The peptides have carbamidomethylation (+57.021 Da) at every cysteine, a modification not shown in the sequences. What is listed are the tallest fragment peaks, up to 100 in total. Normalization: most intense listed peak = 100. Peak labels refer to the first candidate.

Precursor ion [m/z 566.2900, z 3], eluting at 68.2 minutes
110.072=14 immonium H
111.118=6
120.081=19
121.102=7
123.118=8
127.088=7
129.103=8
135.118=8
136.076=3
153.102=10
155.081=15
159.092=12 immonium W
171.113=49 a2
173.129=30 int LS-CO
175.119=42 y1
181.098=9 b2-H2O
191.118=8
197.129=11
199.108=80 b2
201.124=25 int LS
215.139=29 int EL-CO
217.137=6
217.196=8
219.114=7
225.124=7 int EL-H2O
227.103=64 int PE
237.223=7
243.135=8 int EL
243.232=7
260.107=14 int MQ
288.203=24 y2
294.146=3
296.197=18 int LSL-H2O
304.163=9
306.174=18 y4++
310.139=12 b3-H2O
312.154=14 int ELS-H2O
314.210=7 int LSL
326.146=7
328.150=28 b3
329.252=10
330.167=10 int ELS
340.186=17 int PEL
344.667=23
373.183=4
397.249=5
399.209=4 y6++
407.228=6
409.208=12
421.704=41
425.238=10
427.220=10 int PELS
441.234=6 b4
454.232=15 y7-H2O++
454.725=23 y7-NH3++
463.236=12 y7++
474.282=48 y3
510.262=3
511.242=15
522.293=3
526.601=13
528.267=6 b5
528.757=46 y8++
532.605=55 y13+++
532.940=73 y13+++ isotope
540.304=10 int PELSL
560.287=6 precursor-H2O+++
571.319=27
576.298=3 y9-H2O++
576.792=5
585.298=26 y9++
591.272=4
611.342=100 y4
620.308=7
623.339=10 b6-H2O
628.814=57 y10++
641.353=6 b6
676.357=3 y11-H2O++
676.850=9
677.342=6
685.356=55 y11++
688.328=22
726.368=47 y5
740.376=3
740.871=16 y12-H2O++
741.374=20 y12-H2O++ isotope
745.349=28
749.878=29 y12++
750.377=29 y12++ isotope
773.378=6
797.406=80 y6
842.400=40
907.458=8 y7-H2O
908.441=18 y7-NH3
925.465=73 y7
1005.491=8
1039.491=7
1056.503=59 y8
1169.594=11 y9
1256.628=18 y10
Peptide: TPELSLMQADHWLR, 0.99
Elemental formula: C75H117N21O22S; Calculated monoisotopic mass: 1695.8403 Da; Precursor mass error: +4.6 ppm; Bonds covered: 13 of 13; Precursor neutral mass: 1695.848 Da

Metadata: Source organism: Homo sapiens. Fragmentation | HCD.